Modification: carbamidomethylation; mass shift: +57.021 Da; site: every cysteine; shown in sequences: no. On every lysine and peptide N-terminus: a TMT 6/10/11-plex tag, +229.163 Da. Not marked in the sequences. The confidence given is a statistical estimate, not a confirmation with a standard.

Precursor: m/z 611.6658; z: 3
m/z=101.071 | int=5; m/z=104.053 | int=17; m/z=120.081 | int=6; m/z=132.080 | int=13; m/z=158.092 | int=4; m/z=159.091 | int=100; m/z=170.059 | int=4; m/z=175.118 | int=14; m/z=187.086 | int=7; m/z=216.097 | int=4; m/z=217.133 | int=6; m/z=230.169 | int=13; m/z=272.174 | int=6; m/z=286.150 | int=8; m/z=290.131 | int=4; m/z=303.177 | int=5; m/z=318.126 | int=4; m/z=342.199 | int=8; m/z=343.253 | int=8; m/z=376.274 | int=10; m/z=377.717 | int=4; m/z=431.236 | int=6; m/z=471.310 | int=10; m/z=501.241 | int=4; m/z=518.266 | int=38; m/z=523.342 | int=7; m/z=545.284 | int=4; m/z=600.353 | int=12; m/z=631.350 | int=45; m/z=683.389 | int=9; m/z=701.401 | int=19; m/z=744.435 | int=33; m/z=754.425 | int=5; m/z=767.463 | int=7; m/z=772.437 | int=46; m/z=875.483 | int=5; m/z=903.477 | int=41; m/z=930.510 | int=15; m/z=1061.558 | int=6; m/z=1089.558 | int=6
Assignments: imm(Q) 101.071, imm(M) 104.053, y1-17 158.092, imm(W) 159.091, y1 175.118, internal SQ 216.097, cleaved tag 230.169, y2-17 286.150, internal MW-28 290.131, y2 303.177, internal MW 318.126, b1 343.253, y3 431.236, b2 471.310, y4-17 501.241, y4 518.266, b3 600.353, y5 631.350, b4-18 683.389, b4 701.401, y6 744.435, b5-18 754.425, b5 772.437, a6 875.483, b6 903.477, y7 930.510, y8 1061.558, b7 1089.558
Proposed peptides: {"LQETAMWLLSQQR": 0.99}
Intensity explained: 86%; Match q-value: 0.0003; Protein match: Complement component 4A (C4A, A0AAA9S3H4); Location: 1099-1111; Observed mass: 1831.976 Da; Order not fixed by the main ion series: none

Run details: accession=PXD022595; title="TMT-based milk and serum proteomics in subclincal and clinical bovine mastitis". Organism of origin: Bos taurus. BCA protein assay; 35 µg protein reduced (DTT), alkylated (IAA), acetone-precipitated, trypsin-digested; TMT sixplex labelling with pooled internal standard; DDA LC-MS/MS on Q Exactive. Recorded for this sample: material: serum. Proteolysis was carried out with trypsin. Spectra from Q Exactive.